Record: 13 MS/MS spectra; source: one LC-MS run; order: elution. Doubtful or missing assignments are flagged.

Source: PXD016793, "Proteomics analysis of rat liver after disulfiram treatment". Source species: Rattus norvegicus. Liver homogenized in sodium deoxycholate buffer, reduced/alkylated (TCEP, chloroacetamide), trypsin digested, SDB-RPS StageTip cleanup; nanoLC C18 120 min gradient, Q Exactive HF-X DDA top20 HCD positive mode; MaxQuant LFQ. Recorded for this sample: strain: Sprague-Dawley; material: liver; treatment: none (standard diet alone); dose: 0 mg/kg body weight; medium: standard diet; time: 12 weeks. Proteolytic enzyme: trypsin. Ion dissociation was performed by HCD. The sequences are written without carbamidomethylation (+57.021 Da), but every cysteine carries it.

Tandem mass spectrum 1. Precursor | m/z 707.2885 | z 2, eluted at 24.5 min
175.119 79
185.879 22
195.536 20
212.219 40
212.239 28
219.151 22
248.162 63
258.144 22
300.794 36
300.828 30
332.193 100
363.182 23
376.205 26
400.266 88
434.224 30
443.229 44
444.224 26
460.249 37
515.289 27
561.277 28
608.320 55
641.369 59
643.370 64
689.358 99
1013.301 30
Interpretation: none found

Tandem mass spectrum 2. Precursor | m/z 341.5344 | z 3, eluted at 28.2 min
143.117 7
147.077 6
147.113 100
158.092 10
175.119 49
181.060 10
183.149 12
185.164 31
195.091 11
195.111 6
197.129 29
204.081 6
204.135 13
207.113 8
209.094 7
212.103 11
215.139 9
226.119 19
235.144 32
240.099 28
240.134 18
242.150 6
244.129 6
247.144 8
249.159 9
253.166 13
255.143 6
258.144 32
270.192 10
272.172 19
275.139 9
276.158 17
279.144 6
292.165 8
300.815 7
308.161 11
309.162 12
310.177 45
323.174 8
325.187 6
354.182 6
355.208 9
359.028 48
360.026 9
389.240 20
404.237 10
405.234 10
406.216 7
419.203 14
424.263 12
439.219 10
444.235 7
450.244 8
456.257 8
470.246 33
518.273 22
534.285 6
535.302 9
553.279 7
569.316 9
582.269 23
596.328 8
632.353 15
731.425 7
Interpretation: KYVDKLEK 0.70
Identified fragments:
mz,ion
147.113,y1
276.158,y2
389.240,y3
632.353,y5
731.425,y6
292.165,b2
258.144,y2-H2O
275.139,b2-NH3
309.162,b5-NH3++

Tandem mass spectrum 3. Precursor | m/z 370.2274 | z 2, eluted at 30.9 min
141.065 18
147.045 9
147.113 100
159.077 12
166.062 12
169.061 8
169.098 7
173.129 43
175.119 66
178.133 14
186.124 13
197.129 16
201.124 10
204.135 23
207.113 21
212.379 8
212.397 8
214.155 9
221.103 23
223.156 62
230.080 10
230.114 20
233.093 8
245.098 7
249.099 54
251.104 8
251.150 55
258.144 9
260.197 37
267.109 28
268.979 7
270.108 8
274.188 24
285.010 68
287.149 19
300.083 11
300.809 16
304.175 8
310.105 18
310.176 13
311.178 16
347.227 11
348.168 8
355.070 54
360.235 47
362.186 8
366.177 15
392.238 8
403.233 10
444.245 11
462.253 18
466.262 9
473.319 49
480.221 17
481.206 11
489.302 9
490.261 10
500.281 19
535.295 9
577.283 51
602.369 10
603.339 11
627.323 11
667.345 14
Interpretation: no peptide assigned

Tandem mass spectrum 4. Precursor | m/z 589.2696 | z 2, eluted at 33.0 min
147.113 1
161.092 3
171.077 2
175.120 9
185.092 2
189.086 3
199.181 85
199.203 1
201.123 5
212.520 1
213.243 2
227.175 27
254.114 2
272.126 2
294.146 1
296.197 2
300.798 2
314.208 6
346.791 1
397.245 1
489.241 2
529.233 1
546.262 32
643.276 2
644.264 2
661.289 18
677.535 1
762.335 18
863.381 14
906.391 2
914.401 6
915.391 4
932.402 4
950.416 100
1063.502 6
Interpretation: TSRGSGECAPR 0.65
Identified fragments:
mz,ion
175.120,y1
189.086,b2
489.241,b5
546.262,b6
171.077,b2-H2O
529.233,b6-NH3
161.092,a2

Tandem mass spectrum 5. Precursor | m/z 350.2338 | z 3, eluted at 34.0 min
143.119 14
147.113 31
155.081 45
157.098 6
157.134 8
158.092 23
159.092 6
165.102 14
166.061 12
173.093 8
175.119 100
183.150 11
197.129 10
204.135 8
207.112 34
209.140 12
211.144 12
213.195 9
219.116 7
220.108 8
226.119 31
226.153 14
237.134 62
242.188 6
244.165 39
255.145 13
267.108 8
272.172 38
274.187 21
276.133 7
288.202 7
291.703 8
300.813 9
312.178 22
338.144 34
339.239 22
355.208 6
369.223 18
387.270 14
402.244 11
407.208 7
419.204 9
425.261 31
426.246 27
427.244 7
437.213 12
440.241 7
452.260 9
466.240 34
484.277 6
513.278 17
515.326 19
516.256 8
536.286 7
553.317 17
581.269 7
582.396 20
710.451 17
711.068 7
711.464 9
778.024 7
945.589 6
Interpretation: LKPGAPLKPK 0.60
Identified fragments:
mz,ion
147.113,y1
244.165,y2
582.396,y5
291.703,y5++
710.451,y7
242.188,b2
339.239,b3
226.153,y2-H2O

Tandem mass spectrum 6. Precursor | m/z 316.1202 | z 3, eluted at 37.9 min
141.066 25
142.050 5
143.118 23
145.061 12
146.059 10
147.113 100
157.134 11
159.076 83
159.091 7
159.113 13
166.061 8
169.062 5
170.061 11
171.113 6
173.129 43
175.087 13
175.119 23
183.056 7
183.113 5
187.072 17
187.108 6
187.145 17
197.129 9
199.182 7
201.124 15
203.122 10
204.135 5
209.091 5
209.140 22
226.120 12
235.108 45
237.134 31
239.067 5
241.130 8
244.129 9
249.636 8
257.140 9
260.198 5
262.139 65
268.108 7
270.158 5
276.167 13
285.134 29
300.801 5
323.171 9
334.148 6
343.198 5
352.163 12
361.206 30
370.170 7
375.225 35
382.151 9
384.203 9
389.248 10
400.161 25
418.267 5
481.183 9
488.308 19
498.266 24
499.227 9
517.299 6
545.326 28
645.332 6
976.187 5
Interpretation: none found

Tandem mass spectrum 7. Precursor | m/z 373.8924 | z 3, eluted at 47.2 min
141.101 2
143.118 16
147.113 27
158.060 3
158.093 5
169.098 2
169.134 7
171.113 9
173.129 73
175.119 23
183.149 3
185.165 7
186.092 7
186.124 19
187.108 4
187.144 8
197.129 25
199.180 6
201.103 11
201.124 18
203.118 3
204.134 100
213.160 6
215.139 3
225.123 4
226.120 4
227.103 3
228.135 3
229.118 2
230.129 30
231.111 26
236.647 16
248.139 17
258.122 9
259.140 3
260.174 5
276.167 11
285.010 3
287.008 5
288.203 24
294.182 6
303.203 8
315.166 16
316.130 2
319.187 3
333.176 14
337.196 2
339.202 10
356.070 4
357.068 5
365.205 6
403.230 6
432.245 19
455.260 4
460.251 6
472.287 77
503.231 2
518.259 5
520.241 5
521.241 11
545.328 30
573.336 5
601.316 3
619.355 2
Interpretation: AKHPLIGDIR 0.90
Mods: none | Calculated monoisotopic mass: 1118.6560 Da
Identified fragments:
mz,ion
175.119,y1
288.203,y2
403.230,y3
460.251,y4
573.336,y5
337.196,b3
158.093,y1-NH3
319.187,b3-H2O

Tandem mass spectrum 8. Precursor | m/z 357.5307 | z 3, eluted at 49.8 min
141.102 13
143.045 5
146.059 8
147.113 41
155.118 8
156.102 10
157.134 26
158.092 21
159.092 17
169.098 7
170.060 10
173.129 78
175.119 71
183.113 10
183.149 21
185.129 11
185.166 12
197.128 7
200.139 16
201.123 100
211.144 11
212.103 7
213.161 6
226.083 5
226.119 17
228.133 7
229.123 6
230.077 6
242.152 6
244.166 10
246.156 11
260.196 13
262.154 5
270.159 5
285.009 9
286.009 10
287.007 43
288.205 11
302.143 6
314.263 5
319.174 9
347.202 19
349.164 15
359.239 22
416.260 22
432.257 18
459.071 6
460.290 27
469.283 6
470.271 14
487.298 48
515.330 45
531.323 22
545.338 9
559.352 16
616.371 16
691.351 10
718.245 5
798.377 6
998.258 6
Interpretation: no reliable match

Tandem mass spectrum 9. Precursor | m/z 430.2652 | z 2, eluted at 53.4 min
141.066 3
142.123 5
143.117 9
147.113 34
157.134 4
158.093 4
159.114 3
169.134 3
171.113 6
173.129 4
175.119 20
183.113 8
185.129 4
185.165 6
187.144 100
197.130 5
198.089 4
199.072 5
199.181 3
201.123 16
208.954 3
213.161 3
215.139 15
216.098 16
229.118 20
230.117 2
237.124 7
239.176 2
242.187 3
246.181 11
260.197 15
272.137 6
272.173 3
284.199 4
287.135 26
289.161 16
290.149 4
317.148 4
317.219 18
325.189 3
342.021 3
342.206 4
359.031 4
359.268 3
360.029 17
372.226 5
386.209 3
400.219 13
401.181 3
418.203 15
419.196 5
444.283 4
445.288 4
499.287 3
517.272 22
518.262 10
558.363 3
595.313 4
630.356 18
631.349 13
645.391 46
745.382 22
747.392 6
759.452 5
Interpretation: TLSQAIVK 0.65
Identified fragments:
mz,ion
147.113,y1
246.181,y2
359.268,y3
558.363,y5
645.391,y6
215.139,b2
197.130,b2-H2O
187.144,a2
284.199,int. AIV
287.135,int. SQA
400.219,int. LSQA

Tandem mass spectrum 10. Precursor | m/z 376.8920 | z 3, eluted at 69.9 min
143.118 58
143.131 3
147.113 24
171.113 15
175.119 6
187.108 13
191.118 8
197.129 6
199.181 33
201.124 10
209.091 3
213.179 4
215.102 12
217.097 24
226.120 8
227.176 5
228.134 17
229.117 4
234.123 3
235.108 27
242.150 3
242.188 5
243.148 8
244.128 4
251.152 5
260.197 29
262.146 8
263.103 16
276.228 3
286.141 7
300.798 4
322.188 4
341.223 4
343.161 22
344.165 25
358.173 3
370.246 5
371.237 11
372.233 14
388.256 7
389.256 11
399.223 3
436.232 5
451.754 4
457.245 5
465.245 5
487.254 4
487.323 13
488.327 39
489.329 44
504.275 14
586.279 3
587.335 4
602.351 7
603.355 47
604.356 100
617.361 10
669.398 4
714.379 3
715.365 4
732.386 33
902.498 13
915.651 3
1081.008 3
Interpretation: unidentified

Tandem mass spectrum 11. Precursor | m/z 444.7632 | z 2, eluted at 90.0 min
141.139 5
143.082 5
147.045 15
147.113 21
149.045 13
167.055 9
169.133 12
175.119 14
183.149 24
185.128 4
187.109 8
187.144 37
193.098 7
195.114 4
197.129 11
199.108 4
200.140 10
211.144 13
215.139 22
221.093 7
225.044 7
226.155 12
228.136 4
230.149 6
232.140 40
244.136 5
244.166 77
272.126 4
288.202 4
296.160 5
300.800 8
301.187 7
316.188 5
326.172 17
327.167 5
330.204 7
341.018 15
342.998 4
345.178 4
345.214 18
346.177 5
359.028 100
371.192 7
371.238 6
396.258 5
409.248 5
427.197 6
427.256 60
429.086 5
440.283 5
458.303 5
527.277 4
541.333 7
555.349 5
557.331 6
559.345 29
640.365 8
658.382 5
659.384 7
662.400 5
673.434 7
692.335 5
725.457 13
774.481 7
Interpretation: YGLKPPTL 0.85
Mods: none | Calculated monoisotopic mass: 887.5117 Da | Species: Rattus norvegicus
Identified fragments:
mz,ion
330.204,y3
427.256,y4
555.349,y5
725.457,y7
221.093,b2
215.139,y2-H2O
409.248,y4-H2O
193.098,a2
Probable second peptide in the scan: TKDVLTITLTPK (3+), giving y1 147.113, b2 230.149, y2 244.166, b3 345.178, y3 345.214, b5 557.331, y5 559.345, b6 658.382

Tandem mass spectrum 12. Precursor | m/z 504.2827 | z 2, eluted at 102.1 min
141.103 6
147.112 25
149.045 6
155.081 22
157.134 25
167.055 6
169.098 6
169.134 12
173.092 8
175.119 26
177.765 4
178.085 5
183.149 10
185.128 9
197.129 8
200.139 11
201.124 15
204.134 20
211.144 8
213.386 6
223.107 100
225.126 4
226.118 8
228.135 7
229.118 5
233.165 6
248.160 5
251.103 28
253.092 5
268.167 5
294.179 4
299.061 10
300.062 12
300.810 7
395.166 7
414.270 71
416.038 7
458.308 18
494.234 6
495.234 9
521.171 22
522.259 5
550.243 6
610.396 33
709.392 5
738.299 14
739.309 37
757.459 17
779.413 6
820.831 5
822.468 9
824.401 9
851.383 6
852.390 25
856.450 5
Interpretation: SYFPVPIGK 0.75
Identified fragments:
mz,ion
147.112,y1
204.134,y2
414.270,y4
610.396,y6
757.459,y7
251.103,b2
223.107,a2
268.167,int. PIG
294.179,int. PVP

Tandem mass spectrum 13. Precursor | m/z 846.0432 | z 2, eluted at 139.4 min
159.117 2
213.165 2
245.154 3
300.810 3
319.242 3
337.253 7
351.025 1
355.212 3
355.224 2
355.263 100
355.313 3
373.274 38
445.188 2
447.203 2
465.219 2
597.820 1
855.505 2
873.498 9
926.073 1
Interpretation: no confident match